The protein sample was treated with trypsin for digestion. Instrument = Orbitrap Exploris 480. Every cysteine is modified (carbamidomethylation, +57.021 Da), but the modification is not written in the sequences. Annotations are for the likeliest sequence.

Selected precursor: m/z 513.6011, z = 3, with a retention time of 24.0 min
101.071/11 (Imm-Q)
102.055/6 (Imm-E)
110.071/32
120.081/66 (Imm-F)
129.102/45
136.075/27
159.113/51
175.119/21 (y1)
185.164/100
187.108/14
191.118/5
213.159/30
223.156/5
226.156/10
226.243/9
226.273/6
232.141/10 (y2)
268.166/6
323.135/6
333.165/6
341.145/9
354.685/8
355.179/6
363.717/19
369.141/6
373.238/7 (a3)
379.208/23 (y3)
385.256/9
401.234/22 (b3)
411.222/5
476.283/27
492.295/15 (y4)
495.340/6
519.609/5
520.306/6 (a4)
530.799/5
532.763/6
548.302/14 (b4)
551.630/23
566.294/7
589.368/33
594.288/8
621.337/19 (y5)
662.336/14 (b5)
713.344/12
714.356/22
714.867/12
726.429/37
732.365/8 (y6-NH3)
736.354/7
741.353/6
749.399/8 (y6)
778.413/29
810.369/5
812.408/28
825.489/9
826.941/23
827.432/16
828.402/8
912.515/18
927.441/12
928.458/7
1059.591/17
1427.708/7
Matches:
1. RMLFNQQELFGR (secure, 99%)
Precursor mass error: -0.6 ppm
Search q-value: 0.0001
Stretches of unproven order: R1-L3